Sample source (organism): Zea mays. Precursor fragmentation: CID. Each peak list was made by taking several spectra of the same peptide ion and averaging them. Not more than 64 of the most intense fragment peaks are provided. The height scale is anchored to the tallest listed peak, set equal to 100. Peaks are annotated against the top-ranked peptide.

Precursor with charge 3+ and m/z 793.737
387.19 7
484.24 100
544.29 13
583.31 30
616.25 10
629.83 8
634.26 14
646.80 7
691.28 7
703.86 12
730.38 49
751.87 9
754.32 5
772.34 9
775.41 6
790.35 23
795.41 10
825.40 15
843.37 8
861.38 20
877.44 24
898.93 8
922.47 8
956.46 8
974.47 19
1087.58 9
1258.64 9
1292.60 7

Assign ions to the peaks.
484.24 -> y4 | 730.38 -> y6 | 583.31 -> y5 | 877.44 -> y7 | 790.35 -> b9 | 861.38 -> b10 | 974.47 -> b11 | 634.26 -> b7 | 544.29 -> y9++ | 616.25 -> b7-H2O | 795.41 -> y15++ | 1258.64 -> y12 | 1087.58 -> y9 | 772.34 -> b9-H2O | 843.37 -> b10-H2O | 956.46 -> b11-H2O | 629.83 -> y12++ | 1292.60 -> b15 | 387.19 -> y3 | 691.28 -> b8

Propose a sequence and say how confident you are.
STSGDSVGVAIFGGGPLFFVPPDR - 99%

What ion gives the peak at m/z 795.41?
Identity of m/z 795.41: y15++ - the last 15 residues (AIFGGGPLFFVPPDR), charge 2+.